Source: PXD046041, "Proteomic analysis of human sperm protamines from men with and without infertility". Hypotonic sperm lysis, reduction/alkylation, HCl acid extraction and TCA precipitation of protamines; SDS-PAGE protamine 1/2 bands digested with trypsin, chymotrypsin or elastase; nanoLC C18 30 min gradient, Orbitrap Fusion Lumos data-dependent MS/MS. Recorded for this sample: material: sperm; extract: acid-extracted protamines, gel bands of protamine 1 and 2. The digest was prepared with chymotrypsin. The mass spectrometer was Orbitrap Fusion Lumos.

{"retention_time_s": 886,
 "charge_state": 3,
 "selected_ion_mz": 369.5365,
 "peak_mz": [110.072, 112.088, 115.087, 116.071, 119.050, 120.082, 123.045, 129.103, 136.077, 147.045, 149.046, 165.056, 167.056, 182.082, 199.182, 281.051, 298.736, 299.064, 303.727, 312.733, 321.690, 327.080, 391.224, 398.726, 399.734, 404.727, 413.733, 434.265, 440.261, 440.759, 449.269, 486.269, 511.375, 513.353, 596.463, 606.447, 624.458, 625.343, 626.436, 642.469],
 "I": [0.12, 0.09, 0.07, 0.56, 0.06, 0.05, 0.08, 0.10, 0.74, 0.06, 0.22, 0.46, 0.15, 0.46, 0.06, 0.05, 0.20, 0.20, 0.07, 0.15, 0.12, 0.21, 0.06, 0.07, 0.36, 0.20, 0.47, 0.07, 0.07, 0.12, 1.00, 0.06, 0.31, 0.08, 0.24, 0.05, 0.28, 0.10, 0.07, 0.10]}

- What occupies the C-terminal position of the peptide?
  Tyrosine, i.e. Y.

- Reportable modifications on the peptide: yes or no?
  No modifications to list.

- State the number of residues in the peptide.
  It contains 9 residues.

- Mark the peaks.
  112.088: imm(R-NH3), 136.077: imm(Y), 182.082: y1, 321.690: b5²⁺, 404.727: b7-H2O²⁺, 413.733: b7²⁺, 440.261: int RPSV, 486.269: b4, 625.343: b5-NH3

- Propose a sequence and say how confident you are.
  RISERPSVY (prob. 99%)

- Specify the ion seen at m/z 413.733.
  The peak at m/z 413.733 is assigned to b7²⁺, which represents the first 7 residues (RISERPS), charge 2+.

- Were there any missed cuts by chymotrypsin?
  Zero.

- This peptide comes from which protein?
  Cylicin-2 (CYLC2, Q14093), residues 83 to 91.

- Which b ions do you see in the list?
  b4, b5 and b7.